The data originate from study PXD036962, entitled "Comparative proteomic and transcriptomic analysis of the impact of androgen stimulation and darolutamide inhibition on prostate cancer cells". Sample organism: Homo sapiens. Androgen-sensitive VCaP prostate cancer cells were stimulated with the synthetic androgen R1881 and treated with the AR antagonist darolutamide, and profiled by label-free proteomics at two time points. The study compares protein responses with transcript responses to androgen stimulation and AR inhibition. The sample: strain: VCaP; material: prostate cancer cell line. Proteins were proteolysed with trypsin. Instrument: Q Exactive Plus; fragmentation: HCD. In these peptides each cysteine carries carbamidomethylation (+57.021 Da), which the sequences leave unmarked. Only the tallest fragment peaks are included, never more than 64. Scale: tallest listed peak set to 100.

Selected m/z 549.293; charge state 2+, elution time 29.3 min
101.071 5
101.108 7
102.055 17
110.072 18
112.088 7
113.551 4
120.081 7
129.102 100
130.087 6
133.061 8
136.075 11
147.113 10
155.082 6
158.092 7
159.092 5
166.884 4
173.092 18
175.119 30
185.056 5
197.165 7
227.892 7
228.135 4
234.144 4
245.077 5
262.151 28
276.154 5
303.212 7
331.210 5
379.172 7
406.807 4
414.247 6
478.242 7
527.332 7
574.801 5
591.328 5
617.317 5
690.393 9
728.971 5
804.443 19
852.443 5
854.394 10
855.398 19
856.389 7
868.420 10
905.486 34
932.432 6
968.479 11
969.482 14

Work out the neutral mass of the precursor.
1096.571 Da [(m/z − 1.00728) × 2].

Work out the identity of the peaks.
ion	m/z
y1	175.119
y3	379.172
y4	478.242
y5	591.328
y7	868.420
y8	969.482
y1-NH3	158.092
y4-CH4SO	414.247
y5-CH4SO	527.332
y6-CH4SO	690.393
y8-CH4SO	905.486
a1	101.108
immonium R-NH3	112.088
immonium Y	136.075

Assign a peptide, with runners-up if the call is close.
  KTNYLVM(+15.99)GR: very strong, 99%

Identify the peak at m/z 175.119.
That peak, m/z 175.119, is y1: the last residue (R), charge 1+.

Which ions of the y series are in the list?
y1, y3, y4, y5, y7 and y8.

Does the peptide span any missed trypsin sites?
Number missed: 1, directly after K1.

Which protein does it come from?
Replication factor C subunit 1 (RFC1, P35251), residues 444 to 452.